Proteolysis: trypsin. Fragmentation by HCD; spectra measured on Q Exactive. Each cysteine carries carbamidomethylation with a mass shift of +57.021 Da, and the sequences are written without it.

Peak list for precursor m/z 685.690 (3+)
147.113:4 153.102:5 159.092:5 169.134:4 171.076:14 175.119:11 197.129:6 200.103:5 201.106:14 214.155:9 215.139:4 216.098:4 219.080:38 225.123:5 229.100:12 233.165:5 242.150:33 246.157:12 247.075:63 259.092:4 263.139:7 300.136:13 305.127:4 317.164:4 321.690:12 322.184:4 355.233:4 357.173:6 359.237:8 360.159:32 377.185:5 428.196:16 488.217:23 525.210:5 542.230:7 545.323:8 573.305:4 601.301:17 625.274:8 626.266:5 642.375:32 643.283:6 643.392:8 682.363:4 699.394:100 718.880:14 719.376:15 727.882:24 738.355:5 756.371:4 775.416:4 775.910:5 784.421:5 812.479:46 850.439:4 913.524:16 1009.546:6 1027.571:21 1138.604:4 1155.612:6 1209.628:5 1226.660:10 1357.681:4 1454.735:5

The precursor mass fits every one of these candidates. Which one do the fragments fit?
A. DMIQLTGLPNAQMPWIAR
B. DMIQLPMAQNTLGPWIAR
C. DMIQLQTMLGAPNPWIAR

DMIQLPMAQNTLGPWIAR, listed as B.

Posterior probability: 99%
Ions assigned:
mz,ion
699.394,y(6)+
247.075,b(2)+
812.479,y(7)+
219.080,a(2)+
242.150,IQ internal
642.375,y(5)+
360.159,b(3)+
727.882,y(13)++
488.217,b(4)+
1027.571,y(9)+
601.301,b(5)+
913.524,y(8)+
428.196,PMAQ internal
719.376,y(13)-NH3++
718.880,y(13)-H2O++
201.106,PM-CO internal
300.136,PMA internal
321.690,y(5)++
246.157,y(2)+
229.100,PM internal
175.119,y(1)+
1226.660,y(11)+
214.155,IQ-CO internal
545.323,y(4)+
359.237,y(3)+
643.283,PMAQNT internal
1009.546,y(9)-H2O+
1155.612,y(10)+
197.129,TL-H2O internal
200.103,AQ internal
784.421,y(14)++
1209.628,y(11)-NH3+
159.092,imm W
775.910,y(14)-NH3++
682.363,y(6)-NH3+
355.233,IQL internal
216.098,NT internal
573.305,a(5)+
1138.604,y(10)-NH3+
215.139,TL internal
775.416,y(14)-H2O++